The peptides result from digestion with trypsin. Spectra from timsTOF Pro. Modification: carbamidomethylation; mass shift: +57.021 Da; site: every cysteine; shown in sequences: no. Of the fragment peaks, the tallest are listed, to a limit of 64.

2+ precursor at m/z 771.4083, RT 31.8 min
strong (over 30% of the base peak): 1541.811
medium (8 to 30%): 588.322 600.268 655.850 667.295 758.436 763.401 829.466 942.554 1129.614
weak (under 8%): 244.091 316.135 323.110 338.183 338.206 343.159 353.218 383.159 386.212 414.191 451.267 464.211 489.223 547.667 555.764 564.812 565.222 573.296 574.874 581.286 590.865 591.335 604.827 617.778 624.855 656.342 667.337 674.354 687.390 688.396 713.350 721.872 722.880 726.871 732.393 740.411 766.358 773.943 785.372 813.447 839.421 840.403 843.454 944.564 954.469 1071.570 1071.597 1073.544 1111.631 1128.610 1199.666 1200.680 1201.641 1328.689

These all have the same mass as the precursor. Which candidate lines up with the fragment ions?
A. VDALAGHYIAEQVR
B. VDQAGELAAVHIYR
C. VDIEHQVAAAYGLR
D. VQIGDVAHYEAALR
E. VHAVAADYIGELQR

Best fit: B
b and y ion matches: 1 for A, 16 for B, 1 for C, 1 for D and 1 for E.

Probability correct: 99%
Peak annotations:
- 338.183: y2
- 451.267: y3
- 588.322: y4
- 687.390: y5
- 758.436: y6
- 829.466: y7
- 942.554: y8
- 1071.597: y9
- 1128.610: y10
- 564.812: y10 2+
- 1199.666: y11
- 721.872: y13 2+
- 343.159: b3
- 414.191: b4
- 600.268: b6
- 713.350: b7
- 591.335: y11-H2O 2+
- 655.850: y12-NH3 2+
- 766.358: b8-H2O
- 1073.544: b11-H2O
- 1541.811: precursor